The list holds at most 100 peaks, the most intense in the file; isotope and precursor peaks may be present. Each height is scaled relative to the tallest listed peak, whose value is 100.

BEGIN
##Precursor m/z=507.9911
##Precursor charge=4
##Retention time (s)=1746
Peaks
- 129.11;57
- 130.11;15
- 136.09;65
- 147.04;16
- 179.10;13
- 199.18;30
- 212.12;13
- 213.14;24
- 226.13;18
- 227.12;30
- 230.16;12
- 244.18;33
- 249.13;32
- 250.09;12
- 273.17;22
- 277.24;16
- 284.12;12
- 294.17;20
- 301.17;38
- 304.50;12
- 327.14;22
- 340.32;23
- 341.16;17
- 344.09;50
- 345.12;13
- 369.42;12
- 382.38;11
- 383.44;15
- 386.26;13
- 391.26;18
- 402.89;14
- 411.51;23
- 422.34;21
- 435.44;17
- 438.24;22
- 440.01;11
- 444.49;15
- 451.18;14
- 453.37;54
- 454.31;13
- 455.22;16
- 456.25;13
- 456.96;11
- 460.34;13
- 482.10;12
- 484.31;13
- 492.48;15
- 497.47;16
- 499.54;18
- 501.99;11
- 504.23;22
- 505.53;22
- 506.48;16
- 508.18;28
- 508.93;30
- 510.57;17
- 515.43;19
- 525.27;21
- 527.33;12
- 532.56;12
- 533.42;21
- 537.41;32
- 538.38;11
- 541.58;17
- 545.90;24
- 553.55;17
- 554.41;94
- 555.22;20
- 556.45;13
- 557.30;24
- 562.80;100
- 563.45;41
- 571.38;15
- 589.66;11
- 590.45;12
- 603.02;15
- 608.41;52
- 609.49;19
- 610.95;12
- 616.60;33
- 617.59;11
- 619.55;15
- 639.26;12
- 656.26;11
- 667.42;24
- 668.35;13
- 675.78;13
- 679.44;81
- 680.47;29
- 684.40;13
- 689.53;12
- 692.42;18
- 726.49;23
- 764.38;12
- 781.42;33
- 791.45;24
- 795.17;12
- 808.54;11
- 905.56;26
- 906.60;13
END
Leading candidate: (carb)-YHPDKNPDNPEAADKFK
Match confidence: 75%
Precursor neutral mass: 2027.935 Da
Explained peaks:
y1-H2O+: 129.11
immonium Y: 136.09
a1+: 179.10
y2-NH3+: 277.24
y2+: 294.17
b2+: 344.09
y3+: 422.34
y8++: 453.37
y9++: 510.57
y4+: 537.41
y4+ isotope: 538.38
b9++: 562.80
y5+: 608.41
y5+ isotope: 609.49
y11++: 616.60
y6+: 679.44
y6+ isotope: 680.47
b5+: 684.40
b6-NH3+: 781.42
y7-NH3+: 791.45
y14++: 795.17
y7+: 808.54
y8+: 905.56
y8+ isotope: 906.60

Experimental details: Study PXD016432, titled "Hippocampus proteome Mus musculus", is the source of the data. The origin of the sample is Mus musculus. The digest was prepared with trypsin. The instrument in this experiment was Orbitrap Fusion ETD; ions were fragmented by HCD. Low-resolution MS/MS; allow 0.5 m/z on fragment masses.